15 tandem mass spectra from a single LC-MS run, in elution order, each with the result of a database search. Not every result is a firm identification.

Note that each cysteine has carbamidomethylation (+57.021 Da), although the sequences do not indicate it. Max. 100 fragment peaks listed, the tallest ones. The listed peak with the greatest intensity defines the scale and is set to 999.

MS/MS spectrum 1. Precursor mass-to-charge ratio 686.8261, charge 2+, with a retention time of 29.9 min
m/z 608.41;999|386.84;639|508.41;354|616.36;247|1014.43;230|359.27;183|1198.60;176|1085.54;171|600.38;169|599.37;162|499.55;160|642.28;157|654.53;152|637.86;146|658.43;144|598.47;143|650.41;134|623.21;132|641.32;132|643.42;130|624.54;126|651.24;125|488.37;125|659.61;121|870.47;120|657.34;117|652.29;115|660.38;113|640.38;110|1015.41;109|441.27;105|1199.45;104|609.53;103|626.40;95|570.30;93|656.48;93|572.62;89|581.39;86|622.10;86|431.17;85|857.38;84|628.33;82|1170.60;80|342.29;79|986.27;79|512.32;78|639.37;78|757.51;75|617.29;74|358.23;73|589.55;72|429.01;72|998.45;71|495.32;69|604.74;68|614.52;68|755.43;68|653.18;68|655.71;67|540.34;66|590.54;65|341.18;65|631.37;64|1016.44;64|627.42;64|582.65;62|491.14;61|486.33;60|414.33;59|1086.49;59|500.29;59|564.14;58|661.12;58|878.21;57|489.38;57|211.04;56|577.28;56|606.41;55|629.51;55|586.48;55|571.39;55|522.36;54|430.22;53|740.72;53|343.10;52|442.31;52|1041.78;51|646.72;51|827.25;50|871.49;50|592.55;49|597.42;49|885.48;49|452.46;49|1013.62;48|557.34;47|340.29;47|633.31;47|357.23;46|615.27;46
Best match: (fo)-EAEQDRQEALR (strong, 85%)
What each peak is: 359.27: y3+ +ALR | 488.37: y4+ +E | 616.36: y5+ +Q | 386.84: y6++ +R | 508.41: y8++ +QD | 608.41: y10++ +AE | 358.23: b3+ +(fo)-EAE | 486.33: b4+ +Q | 885.48: b7+ +DRQ | 1014.43: b8+ +E | 1085.54: b9+ +A | 1198.60: b10+ +L | 342.29: y3-NH3+ | 755.43: y6-NH3+ | 870.47: y7-NH3+ | 211.04: b2-H2O+ | 857.38: a7+ | 1170.60: a10+ | 599.37: y5-NH3+ or y10-H2O++ | 617.29: y5+ 13C | 871.49: y7-NH3+ 13C | 1015.41: b8+ 13C | 1086.49: b9+ 13C | 1199.45: b10+ 13C

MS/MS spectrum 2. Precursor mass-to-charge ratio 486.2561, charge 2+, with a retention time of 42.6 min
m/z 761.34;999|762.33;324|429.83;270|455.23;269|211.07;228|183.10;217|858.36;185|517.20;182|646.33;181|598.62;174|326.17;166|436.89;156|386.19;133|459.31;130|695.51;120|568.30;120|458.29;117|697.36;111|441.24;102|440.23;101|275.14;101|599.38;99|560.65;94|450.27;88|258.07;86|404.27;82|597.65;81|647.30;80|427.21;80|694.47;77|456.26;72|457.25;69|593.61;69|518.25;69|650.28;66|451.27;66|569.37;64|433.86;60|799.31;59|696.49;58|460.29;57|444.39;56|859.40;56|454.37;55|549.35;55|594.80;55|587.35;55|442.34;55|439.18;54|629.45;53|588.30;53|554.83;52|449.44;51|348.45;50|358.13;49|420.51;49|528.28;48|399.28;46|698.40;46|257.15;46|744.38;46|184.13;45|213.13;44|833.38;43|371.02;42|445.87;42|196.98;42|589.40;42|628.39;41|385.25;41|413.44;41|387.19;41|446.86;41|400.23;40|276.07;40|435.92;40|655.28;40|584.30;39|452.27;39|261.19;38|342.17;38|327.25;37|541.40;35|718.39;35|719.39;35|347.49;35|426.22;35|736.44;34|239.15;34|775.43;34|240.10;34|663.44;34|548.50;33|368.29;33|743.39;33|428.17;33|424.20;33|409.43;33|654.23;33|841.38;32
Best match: no confident match

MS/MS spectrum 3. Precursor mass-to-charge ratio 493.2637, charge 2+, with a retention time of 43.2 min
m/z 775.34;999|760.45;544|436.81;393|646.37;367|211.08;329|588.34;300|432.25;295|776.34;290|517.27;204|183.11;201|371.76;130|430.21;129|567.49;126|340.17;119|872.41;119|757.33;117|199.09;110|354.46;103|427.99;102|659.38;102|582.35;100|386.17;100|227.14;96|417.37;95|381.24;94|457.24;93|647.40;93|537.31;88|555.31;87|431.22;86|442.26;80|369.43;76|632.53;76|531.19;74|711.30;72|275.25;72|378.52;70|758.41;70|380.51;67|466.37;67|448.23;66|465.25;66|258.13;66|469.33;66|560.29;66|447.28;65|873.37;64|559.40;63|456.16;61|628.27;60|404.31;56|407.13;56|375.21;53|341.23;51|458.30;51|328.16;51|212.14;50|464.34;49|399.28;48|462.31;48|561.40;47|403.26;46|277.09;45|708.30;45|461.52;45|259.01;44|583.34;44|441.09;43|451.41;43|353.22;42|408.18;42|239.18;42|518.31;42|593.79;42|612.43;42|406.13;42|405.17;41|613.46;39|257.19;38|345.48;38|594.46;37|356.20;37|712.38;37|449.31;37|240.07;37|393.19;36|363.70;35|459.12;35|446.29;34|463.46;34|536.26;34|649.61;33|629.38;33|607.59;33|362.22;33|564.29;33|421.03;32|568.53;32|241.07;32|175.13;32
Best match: none found

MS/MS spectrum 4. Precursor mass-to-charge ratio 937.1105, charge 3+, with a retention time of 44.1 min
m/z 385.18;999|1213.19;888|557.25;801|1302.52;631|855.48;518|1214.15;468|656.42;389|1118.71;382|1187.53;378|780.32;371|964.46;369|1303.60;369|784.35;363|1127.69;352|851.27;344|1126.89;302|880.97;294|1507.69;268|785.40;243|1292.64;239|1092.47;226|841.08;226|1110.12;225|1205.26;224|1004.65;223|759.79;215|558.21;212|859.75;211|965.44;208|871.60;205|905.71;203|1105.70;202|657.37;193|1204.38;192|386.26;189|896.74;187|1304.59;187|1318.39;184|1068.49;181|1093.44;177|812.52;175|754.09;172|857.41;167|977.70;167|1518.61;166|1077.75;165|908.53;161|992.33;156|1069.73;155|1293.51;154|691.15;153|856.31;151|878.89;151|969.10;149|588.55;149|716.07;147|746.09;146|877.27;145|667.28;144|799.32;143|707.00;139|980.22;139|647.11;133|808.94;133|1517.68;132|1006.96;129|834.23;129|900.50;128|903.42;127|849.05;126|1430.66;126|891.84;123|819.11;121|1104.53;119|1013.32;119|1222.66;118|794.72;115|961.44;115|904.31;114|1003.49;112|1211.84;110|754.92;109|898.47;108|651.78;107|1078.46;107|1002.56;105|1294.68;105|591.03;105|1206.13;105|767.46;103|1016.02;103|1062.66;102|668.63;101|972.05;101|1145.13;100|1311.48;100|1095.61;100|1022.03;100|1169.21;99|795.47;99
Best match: GSHEQQIALQEASQN(deam)GQM(ox)AQVGDPLR (very strong, 98%)
What each peak is: 385.18: y3+ +PLR | 557.25: y5+ +GD | 656.42: y6+ +V | 784.35: y7+ +Q | 855.48: y8+ +A | 1002.56: y9+ +M(ox) | 1187.53: y11+ +GQ | 1302.52: y12+ +N(deam) | 651.78: y12++ | 1430.66: y13+ +Q | 716.07: y13++ | 1517.68: y14+ +S | 759.79: y14++ | 667.28: b6+ | 780.32: b7+ +I | 851.27: b8+ +A | 964.46: b9+ +L | 1092.47: b10+ +Q | 1292.64: b12+ +EA | 1507.69: b14+ +SQ | 1013.32: b19++ | 1126.89: b21++ +QV | 1213.19: b23++ +GD | 386.26: y3+ 13C | 558.21: y5+ 13C | 657.37: y6+ 13C | 856.31: y8+ 13C | 965.44: b9+ 13C | 1093.44: b10+ 13C | 1293.51: b12+ 13C | 1303.60: y12+ 13C

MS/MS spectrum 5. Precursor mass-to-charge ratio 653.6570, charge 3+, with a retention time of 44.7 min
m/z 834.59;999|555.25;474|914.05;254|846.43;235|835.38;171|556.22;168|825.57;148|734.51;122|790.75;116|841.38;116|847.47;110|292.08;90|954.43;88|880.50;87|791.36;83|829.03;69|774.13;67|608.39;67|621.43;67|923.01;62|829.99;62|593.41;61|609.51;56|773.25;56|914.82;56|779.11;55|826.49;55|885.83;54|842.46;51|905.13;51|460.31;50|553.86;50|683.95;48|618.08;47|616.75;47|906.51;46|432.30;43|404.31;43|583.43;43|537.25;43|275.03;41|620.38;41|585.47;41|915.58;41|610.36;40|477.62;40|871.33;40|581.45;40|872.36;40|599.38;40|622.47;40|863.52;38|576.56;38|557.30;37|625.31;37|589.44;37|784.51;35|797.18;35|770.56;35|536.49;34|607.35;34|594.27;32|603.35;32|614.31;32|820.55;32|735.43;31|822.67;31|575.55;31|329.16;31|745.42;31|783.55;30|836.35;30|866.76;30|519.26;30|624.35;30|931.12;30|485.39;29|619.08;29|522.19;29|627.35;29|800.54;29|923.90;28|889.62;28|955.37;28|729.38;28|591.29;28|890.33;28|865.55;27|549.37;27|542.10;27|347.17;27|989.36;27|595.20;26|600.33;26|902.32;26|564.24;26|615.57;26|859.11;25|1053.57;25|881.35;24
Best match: YQSLTNQAVLGDES(fo)HLR (moderate, 80%)
What each peak is: 841.38: y7+ | 954.43: y8+ +L | 1053.57: y9+ +V | 734.51: y13++ | 790.75: y14++ +L | 834.59: y15++ +S | 292.08: b2+ +YQ | 906.51: b8+ | 825.57: y15-H2O++ | 842.46: y7+ 13C | 955.37: y8+ 13C

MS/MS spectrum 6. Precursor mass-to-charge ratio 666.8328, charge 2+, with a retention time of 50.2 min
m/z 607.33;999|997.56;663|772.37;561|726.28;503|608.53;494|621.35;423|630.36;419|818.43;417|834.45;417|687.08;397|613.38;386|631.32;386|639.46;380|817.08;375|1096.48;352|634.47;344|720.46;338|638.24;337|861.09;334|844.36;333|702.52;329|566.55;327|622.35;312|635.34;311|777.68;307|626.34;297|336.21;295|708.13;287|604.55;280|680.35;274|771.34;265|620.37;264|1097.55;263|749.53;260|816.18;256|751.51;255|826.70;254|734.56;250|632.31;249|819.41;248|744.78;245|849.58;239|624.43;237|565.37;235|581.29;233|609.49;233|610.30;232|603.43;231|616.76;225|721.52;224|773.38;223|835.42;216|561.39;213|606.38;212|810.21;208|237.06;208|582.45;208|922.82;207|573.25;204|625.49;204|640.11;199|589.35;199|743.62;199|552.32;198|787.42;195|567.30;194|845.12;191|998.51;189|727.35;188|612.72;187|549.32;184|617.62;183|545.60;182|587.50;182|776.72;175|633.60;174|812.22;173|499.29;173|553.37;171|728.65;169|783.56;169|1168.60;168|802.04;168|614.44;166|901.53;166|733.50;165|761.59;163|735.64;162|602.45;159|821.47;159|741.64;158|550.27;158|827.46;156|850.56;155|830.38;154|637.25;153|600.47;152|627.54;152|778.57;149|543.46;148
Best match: (fo)-HAVYNIPSFEK (moderate, 75%)
What each peak is: 607.33: y5+ | 720.46: y6+ +I | 834.45: y7+ +N | 997.56: y8+ +Y | 1096.48: y9+ +V | 237.06: b2+ +(fo)-HA | 336.21: b3+ +V | 499.29: b4+ +Y | 613.38: b5+ +N | 726.28: b6+ +I | 1168.60: b10-H2O+ | 614.44: b5+ 13C | 727.35: b6+ 13C | 835.42: y7+ 13C | 998.51: y8+ 13C | 1097.55: y9+ 13C

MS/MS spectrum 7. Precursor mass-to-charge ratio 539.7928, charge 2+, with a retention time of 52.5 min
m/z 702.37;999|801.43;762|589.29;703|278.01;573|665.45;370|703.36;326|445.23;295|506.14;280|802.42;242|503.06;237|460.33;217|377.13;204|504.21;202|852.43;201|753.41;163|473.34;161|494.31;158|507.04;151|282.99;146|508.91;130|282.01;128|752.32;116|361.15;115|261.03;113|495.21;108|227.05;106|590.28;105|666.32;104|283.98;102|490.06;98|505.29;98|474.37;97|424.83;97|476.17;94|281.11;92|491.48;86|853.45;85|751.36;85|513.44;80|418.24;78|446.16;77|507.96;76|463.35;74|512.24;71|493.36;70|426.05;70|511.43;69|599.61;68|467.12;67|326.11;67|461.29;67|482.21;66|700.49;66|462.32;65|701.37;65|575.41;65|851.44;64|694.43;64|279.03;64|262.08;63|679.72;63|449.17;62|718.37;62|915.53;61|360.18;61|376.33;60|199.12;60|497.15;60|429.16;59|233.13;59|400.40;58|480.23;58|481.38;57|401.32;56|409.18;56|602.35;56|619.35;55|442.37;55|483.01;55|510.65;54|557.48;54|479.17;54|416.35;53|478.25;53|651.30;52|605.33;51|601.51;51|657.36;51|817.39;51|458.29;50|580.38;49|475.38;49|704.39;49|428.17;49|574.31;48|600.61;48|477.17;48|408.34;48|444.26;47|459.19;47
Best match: YNVLEVVS(fo)K (strong, 90%)
What each peak is: 262.08: y2+ +S(fo)K | 361.15: y3+ +V | 460.33: y4+ +V | 589.29: y5+ +E | 702.37: y6+ +L | 801.43: y7+ +V | 915.53: y8+ +N | 278.01: b2+ +YN | 377.13: b3+ +V | 619.35: b5+ +LE | 718.37: b6+ +V | 817.39: b7+ +V | 261.03: b2-NH3+ | 360.18: b3-NH3+ | 461.29: y4+ 13C | 590.28: y5+ 13C | 703.36: y6+ 13C | 802.42: y7+ 13C

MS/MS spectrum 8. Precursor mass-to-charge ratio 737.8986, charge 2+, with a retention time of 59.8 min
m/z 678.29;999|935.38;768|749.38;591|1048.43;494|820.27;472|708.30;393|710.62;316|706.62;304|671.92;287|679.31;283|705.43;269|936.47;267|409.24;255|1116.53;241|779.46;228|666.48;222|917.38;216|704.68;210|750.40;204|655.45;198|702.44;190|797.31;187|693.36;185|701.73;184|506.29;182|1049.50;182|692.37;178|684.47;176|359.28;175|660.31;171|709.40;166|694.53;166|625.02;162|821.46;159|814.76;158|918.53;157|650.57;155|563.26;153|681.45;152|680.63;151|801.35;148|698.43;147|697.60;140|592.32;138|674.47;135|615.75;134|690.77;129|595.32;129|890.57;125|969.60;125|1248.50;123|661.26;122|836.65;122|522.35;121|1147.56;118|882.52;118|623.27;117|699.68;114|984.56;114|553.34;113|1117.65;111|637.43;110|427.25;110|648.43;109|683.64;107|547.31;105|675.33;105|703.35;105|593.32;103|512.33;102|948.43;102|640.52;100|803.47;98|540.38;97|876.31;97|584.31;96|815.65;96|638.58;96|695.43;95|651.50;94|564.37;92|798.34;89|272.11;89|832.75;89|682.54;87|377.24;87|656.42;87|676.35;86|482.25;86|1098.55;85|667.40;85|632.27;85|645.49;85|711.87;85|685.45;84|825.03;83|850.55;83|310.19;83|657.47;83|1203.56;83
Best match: ILTVLDAAN(deam)GFSPR (strong, 90%)
What each peak is: 272.11: y2+ +PR | 359.28: y3+ +S | 506.29: y4+ +F | 563.26: y5+ +G | 678.29: y6+ +N(deam) | 749.38: y7+ +A | 820.27: y8+ +A | 935.38: y9+ +D | 1048.43: y10+ +L | 1147.56: y11+ +V | 1248.50: y12+ +T | 427.25: b4+ | 540.38: b5+ +L | 655.45: b6+ +D | 797.31: b8+ +AA | 969.60: b10+ +N(deam)G | 1116.53: b11+ +F | 1203.56: b12+ +S | 310.19: b3-H2O+ | 409.24: b4-H2O+ | 522.35: b5-H2O+ | 637.43: b6-H2O+ | 708.30: b7-H2O+ | 779.46: b8-H2O+ | 1098.55: b11-H2O+ | 512.33: a5+ | 656.42: b6+ 13C | 679.31: y6+ 13C | 709.40: b7-H2O+ 13C | 750.40: y7+ 13C | 798.34: b8+ 13C | 821.46: y8+ 13C | 936.47: y9+ 13C | 1049.50: y10+ 13C | 1117.65: b11+ 13C

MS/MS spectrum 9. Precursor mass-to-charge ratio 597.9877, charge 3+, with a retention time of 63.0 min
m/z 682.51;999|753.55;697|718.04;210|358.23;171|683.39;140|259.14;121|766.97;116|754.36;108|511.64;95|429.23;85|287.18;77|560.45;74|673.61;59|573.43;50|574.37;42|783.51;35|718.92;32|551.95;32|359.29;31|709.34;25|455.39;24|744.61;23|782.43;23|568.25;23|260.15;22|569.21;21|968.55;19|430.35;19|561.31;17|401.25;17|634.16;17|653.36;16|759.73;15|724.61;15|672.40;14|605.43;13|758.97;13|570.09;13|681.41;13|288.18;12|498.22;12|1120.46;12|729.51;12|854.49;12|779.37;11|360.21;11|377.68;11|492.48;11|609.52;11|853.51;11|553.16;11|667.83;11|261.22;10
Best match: (+26)-LFAAPGGLADATINAAHR (strong, 85%)
What each peak is: 568.25: y5+ | 782.43: y7+ +TI | 682.51: y14++ | 455.39: y14+++ | 718.04: y15++ +A | 753.55: y16++ +A | 551.95: y17+++ +F | 287.18: b2+ +(+26)-LF | 358.23: b3+ +A | 429.23: b4+ +A | 744.61: y16-H2O++ | 259.14: a2+ | 511.64: y10-H2O++ or y10-NH3++ | 359.29: b3+ 13C | 430.35: b4+ 13C

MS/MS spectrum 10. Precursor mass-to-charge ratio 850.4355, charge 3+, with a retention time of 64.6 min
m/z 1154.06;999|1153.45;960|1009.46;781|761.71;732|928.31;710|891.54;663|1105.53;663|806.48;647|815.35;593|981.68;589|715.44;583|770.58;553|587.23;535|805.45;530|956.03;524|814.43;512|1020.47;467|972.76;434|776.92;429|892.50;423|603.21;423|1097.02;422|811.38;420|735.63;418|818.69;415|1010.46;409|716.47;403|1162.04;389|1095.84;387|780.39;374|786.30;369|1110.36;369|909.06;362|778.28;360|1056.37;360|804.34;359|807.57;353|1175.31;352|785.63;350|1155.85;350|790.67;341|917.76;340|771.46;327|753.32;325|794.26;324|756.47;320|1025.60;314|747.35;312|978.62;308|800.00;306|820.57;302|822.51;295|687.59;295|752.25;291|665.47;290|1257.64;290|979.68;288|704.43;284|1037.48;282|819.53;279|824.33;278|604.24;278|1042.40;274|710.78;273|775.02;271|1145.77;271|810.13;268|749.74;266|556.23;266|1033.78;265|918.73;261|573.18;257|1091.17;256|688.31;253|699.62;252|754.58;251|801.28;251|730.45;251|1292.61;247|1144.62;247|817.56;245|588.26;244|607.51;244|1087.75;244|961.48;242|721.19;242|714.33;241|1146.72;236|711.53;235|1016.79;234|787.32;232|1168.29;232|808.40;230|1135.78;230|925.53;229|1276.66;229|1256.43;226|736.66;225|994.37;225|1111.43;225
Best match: GFPHIIILSPVTYTYMQNNDPK with an M+1 precursor (strong, 90%)
What each peak is: 587.23: y5+ | 715.44: y6+ +Q | 1009.46: y8+ +YM | 1110.36: y9+ +T | 786.30: y13++ | 665.47: b6+ | 891.54: b8+ +IL | 978.62: b9+ +S | 770.58: b14++ | 917.76: b16++ +YM | 981.68: b17++ +Q | 1095.84: b19++ +NN | 1153.45: b20++ +D | 588.26: y5+ 13C | 892.50: b8+ 13C | 1010.46: y8+ 13C | 1111.43: y9+ 13C

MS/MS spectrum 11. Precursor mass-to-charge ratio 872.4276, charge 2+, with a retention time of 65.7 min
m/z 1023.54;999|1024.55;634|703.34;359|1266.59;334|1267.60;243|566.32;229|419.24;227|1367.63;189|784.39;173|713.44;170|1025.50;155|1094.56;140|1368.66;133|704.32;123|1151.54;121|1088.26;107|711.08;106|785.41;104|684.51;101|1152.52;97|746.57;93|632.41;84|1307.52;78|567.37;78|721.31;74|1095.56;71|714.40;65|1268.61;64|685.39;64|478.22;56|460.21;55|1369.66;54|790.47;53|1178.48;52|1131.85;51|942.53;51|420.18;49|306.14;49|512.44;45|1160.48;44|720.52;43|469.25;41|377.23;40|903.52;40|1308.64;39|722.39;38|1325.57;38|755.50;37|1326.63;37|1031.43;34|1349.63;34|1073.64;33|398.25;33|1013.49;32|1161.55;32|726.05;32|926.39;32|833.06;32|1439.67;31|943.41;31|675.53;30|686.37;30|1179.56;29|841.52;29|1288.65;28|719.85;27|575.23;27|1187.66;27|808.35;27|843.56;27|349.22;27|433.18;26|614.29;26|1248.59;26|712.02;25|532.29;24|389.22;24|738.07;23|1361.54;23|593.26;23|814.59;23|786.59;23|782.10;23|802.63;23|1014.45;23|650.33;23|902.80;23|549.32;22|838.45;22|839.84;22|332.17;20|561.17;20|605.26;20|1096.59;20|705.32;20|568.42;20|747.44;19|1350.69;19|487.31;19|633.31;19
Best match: YAAATN(deam)GAPAAAFFPFR (very strong, 99%)
What each peak is: 419.24: y3+ +PFR | 566.32: y4+ +F | 713.44: y5+ +F | 784.39: y6+ +A | 926.39: y8+ +AA | 1023.54: y9+ +P | 1094.56: y10+ +A | 1151.54: y11+ +G | 1266.59: y12+ +N(deam) | 1367.63: y13+ +T | 684.51: y13++ | 719.85: y14++ +A | 306.14: b3+ +YAA | 377.23: b4+ +A | 478.22: b5+ +T | 593.26: b6+ +N(deam) | 650.33: b7+ +G | 721.31: b8+ +A | 1031.43: b12+ | 1178.48: b13+ +F | 1325.57: b14+ +F | 549.32: y4-NH3+ | 838.45: y7-NH3+ | 1248.59: y12-H2O+ | 1349.63: y13-H2O+ | 711.08: y14-H2O++ | 746.57: y15-H2O++ | 460.21: b5-H2O+ | 575.23: b6-H2O+ | 703.34: b8-H2O+ | 1013.49: b12-H2O+ | 1160.48: b13-H2O+ | 1307.52: b14-H2O+ | 349.22: a4+ | 420.18: y3+ 13C | 567.37: y4+ 13C | 714.40: y5+ 13C | 722.39: b8+ 13C | 785.41: y6+ 13C | 1024.55: y9+ 13C | 1095.56: y10+ 13C | 1152.52: y11+ 13C | 1179.56: b13+ 13C | 1267.60: y12+ 13C | 1326.63: b14+ 13C | 1368.66: y13+ 13C

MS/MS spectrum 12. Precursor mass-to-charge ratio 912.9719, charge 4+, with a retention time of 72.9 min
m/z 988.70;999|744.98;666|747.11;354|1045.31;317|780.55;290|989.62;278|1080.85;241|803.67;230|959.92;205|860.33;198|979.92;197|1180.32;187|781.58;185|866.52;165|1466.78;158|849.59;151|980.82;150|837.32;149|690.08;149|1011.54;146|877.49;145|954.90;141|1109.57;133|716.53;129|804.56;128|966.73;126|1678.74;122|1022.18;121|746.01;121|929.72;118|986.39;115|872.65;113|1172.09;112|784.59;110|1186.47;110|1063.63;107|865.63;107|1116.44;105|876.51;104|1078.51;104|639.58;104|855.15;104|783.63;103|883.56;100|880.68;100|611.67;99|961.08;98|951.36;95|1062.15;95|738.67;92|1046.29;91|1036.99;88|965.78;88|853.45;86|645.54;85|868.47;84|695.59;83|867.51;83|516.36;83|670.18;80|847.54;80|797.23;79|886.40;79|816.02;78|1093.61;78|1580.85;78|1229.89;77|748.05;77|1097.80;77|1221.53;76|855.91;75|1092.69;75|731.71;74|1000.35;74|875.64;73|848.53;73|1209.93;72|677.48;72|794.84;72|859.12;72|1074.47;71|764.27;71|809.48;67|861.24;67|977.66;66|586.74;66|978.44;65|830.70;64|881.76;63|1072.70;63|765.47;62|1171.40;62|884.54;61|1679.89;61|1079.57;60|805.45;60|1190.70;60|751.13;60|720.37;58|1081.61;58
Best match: VGM(ox)LVCGPCTVVQAALGEALLNTPQEHLDQIVAK with an M+1 precursor (strong, 90%)
What each peak is: 639.58: y11++ | 690.08: y12++ +T | 747.11: y13++ +N | 803.67: y14++ +L | 959.92: y17++ +EAL | 988.70: y18++ +G | 1045.31: y19++ +L | 1080.85: y20++ +A | 1116.44: y21++ +A | 1180.32: y22++ +Q | 1229.89: y23++ +V | 853.45: y24+++ +V | 516.36: b5+ | 1190.70: b11+ | 865.63: b17++ | 965.78: b19++ +EA | 1022.18: b20++ +L | 1078.51: b21++ +L | 1186.47: b23++ +NT

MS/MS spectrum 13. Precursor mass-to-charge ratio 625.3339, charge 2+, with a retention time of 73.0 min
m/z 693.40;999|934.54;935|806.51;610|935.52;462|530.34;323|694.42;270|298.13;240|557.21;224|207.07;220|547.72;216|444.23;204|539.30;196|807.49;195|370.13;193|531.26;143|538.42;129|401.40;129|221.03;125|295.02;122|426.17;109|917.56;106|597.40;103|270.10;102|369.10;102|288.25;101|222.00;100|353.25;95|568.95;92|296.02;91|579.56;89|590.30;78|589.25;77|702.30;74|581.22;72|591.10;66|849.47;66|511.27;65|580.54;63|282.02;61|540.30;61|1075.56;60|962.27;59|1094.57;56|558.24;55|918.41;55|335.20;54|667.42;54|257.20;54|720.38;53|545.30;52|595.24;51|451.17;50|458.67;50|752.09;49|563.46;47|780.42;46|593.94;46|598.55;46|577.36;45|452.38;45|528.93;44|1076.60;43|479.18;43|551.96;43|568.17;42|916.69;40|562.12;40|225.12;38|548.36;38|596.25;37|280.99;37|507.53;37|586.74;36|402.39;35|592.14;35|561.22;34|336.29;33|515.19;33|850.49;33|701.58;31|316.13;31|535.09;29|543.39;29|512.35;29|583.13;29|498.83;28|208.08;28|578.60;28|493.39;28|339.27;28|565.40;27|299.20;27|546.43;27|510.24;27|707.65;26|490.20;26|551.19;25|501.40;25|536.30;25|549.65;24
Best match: (ac)-LCQLYELLR (moderate, 80%)
What each peak is: 288.25: y2+ +LR | 401.40: y3+ +L | 530.34: y4+ +E | 693.40: y5+ +Y | 806.51: y6+ +L | 934.54: y7+ +Q | 1094.57: y8+ +C | 547.72: y8++ | 316.13: b2+ +(ac)-LC | 444.23: b3+ +Q | 557.21: b4+ +L | 720.38: b5+ +Y | 849.47: b6+ +E | 1075.56: b8+ +LL | 917.56: y7-NH3+ | 298.13: b2-H2O+ | 426.17: b3-H2O+ | 539.30: b4-H2O+ | 702.30: b5-H2O+ | 402.39: y3+ 13C | 531.26: y4+ 13C | 558.24: b4+ 13C | 694.42: y5+ 13C | 807.49: y6+ 13C | 850.49: b6+ 13C | 918.41: y7-NH3+ 13C | 935.52: y7+ 13C

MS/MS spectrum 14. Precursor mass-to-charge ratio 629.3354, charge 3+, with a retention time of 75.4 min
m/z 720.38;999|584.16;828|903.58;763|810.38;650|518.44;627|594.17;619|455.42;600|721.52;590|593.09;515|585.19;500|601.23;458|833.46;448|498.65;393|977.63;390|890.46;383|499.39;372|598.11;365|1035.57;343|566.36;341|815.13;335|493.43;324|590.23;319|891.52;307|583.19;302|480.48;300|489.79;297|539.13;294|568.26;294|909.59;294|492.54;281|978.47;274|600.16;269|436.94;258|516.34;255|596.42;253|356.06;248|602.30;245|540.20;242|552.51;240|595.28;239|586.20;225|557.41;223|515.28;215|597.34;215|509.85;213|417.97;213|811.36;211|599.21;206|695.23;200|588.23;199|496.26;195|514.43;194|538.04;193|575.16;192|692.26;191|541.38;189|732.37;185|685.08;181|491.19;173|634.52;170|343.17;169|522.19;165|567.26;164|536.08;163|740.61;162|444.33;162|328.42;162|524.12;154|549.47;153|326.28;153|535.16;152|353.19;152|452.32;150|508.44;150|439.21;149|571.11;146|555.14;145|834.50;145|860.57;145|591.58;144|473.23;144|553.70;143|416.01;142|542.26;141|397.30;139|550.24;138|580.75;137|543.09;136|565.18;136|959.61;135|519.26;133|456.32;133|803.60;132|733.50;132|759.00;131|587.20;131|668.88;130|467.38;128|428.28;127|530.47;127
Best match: (+26)-VNIENVDVSGITPDIFK (moderate, 80%)
What each peak is: 522.19: y4+ | 720.38: y6+ +TP | 833.46: y7+ +I | 890.46: y8+ +G | 977.63: y9+ +S | 353.19: b3+ +(+26)-VNI | 810.38: b7+ | 455.42: b8++ +V | 498.65: b9++ +S | 584.16: b11++ +GI | 634.52: b12++ +T | 518.44: b10-H2O++ | 596.42: y11++ or b5+ | 721.52: y6+ 13C | 811.36: b7+ 13C | 834.50: y7+ 13C | 978.47: y9+ 13C

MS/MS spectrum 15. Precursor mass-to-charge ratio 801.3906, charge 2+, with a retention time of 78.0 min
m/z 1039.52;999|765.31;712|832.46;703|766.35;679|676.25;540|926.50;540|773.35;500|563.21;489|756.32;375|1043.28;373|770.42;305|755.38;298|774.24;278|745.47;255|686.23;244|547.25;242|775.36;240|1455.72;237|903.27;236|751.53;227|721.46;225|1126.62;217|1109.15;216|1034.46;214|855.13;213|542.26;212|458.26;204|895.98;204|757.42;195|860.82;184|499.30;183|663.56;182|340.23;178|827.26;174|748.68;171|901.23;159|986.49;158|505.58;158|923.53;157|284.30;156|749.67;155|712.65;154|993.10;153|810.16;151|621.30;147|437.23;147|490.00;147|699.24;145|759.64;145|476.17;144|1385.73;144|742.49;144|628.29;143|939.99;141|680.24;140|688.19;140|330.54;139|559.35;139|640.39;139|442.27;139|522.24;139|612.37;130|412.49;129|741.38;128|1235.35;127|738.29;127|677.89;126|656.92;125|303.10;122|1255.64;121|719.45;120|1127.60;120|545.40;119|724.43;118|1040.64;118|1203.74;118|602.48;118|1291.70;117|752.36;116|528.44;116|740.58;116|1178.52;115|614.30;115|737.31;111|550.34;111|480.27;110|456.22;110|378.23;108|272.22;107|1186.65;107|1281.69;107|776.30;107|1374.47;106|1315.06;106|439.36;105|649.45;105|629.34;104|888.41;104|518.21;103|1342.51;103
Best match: (fo)-TVPLEMAGVISEEAQ (weak, 55%); else T(fo)VPLEMAGVISEEAQ (very weak, 30%)
What each peak is under the best match: 476.17: y4+ | 563.21: y5+ +S | 676.25: y6+ +I | 775.36: y7+ +V | 832.46: y8+ +G | 903.27: y9+ +A | 1034.46: y10+ +M | 439.36: b4+ | 699.24: b6+ +EM | 770.42: b7+ +A | 926.50: b9+ +GV | 1039.52: b10+ +I | 1126.62: b11+ +S | 1255.64: b12+ +E | 1455.72: b14+ +EA | 550.34: b5-H2O+ | 776.30: y7+ 13C | 1040.64: b10+ 13C | 1127.60: b11+ 13C

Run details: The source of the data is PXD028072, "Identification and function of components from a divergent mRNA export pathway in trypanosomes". Species sampled: Trypanosoma cruzi Dm28c. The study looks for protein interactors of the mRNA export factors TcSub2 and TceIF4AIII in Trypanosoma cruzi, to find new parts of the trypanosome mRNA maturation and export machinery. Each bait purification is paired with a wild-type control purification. Recorded for this sample: strain: Dm28c; genotype: wild type. The peptides come from proteins digested with trypsin. The peptides were measured on LTQ Orbitrap XL ETD. Fragment m/z values are accurate only to about 0.5.